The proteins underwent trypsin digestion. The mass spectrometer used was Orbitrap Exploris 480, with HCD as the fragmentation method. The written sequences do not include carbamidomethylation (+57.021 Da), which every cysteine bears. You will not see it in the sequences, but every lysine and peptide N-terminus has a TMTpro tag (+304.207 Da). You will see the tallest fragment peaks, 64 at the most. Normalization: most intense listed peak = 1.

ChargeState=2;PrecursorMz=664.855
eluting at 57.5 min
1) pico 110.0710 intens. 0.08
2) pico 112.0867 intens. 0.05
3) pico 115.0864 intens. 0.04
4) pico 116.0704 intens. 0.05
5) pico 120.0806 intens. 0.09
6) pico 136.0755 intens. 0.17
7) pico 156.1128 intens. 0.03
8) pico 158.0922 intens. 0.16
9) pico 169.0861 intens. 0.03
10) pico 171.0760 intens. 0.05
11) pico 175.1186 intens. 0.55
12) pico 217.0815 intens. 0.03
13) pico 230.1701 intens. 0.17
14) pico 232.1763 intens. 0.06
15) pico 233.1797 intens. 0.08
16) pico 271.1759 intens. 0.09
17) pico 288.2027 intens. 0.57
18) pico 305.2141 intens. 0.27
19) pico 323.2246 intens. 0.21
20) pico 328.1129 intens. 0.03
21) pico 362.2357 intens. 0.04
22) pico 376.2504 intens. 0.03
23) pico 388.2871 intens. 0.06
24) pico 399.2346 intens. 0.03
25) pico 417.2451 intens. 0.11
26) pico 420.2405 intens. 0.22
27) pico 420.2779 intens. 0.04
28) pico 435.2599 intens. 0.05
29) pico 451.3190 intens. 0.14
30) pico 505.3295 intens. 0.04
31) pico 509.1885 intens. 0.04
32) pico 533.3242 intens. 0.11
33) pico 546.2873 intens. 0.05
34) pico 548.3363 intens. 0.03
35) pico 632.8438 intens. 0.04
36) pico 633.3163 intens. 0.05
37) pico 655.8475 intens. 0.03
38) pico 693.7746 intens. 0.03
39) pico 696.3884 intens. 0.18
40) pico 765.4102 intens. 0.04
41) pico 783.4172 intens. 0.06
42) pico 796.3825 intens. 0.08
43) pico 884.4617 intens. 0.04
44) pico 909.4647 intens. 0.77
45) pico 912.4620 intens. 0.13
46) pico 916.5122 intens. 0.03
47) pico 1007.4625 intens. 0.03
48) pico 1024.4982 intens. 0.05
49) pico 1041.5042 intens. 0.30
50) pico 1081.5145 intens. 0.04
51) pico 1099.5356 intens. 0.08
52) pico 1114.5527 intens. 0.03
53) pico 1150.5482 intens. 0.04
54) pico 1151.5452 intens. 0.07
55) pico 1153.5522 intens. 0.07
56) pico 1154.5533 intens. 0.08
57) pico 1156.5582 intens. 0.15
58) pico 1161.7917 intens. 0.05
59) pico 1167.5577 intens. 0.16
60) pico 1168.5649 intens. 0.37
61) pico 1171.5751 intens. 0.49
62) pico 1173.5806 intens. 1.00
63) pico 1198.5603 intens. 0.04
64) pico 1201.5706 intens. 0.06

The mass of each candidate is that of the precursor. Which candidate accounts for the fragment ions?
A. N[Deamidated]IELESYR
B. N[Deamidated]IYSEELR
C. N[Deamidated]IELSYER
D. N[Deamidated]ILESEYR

Choose B, N[Deamidated]IYSEELR. Counting the matched b and y ions gives 5 for A, 13 for B, 5 for C and 5 for D.

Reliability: 99%
Fragment assignments: 175.1186 -> y1 | 288.2027 -> y2 | 417.2451 -> y3 | 546.2873 -> y4 | 633.3163 -> y5 | 796.3825 -> y6 | 909.4647 -> y7 | 420.2405 -> b1 | 533.3242 -> b2 | 696.3884 -> b3 | 783.4172 -> b4 | 912.4620 -> b5 | 1041.5042 -> b6 | 158.0922 -> y1-NH3 | 271.1759 -> y2-NH3 | 399.2346 -> y3-H2O | 765.4102 -> b4-H2O | 505.3295 -> a2 | 884.4617 -> a5 | 655.8475 -> prec-H2O 2+ | 217.0815 -> SE internal | 509.1885 -> YSEE internal | 112.0867 -> imm R-NH3 | 136.0755 -> imm Y | 305.2141 -> tag ion